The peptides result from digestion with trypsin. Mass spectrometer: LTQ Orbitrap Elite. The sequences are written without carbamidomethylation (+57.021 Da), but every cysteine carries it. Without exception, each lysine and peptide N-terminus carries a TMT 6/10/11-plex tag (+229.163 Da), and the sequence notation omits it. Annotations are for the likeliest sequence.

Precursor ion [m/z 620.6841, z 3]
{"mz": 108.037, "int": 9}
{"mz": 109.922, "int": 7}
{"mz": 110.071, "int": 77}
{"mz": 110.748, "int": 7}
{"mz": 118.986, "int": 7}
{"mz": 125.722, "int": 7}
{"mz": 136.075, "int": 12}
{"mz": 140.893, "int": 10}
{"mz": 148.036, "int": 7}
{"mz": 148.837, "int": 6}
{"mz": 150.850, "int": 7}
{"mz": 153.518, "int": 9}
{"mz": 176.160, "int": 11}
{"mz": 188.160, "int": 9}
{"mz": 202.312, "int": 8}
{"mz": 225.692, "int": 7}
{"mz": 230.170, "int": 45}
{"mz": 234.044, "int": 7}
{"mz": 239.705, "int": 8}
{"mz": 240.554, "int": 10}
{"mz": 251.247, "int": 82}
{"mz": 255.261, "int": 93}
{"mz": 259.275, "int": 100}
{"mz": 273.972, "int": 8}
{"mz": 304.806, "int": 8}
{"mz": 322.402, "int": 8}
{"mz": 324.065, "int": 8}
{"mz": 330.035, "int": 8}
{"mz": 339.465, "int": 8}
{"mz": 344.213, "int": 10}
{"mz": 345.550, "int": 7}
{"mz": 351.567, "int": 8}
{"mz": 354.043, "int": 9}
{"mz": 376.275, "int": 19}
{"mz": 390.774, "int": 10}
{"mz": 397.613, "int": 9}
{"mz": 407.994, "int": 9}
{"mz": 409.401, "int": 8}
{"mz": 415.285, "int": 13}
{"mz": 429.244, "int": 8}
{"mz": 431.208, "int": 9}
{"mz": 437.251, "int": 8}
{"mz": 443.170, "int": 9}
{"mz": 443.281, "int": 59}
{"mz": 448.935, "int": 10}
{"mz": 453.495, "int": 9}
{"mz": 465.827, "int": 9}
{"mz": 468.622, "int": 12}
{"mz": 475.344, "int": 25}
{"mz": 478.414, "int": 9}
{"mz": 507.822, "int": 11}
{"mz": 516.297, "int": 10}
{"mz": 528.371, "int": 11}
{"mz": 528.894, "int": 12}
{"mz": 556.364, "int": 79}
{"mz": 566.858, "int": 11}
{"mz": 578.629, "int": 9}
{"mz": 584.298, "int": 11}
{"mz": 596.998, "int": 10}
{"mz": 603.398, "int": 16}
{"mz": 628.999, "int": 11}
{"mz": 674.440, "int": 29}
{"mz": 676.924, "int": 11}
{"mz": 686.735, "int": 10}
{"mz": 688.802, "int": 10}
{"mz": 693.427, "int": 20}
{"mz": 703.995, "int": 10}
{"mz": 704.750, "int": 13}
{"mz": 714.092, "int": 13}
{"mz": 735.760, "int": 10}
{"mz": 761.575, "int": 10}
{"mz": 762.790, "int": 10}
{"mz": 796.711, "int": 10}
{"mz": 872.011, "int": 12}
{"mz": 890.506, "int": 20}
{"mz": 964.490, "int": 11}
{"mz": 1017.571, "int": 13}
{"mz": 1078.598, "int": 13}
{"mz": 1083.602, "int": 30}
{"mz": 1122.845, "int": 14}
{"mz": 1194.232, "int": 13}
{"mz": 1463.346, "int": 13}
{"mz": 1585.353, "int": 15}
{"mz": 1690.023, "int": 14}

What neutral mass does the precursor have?
It is 1859.030 Da, since (m/z − 1.00728) × 3 gives that value.

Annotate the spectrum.
376.275 (y1 +K), 475.344 (y2 +V), 603.398 (y3 +Q), 674.440 (y4 +A), 890.506 (y6 +SE), 344.213 (b1 +N), 443.281 (b2 +V), 556.364 (b3 +I), 693.427 (b4 +H), 437.251 (y6-NH3++), 415.285 (a2), 528.371 (a3), 110.071 (imm. H), 136.075 (imm. Y), 230.170 (whole tag)

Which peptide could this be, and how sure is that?
NVIHNYSEAQVK (confidence 99%)

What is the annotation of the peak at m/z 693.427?
At m/z 693.427: b4, corresponding to the first 4 residues (NVIH), charge 1+.